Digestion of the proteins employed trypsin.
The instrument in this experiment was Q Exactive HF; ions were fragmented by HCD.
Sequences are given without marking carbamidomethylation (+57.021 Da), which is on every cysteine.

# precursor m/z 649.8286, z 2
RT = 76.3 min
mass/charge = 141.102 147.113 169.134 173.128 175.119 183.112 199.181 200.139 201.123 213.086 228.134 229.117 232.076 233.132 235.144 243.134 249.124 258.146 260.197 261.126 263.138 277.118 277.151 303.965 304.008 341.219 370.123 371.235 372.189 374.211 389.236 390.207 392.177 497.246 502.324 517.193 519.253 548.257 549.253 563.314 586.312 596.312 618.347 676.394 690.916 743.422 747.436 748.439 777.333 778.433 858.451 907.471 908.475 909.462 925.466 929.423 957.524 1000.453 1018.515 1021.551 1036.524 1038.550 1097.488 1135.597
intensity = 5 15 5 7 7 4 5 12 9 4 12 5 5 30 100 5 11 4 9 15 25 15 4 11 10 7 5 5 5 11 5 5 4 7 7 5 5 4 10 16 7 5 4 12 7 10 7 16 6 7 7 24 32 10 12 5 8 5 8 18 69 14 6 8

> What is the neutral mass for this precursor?
1297.643 Da, the result of (m/z minus 1.00728) times 2.

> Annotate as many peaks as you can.
147.11 is y1 +K, 260.20 is y2 +I, 389.24 is y3 +E, 502.32 is y4 +L, 778.43 is y6 +EF, 907.47 is y7 +E, 1036.52 is y8 +E, 1135.60 is y9 +V, 263.14 is b2 +YV, 392.18 is b3 +E, 371.24 is y3-H2O, 1018.52 is y8-H2O, 235.14 is a2

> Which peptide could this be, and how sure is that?
YVEEEFLEIK
Estimated probability: 99%
Not ruled out: -

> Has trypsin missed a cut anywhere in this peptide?
No, none.

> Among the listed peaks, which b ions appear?
b2 and b3.

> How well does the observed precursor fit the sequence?
Computed m/z 649.8294, giving -1.2 ppm error.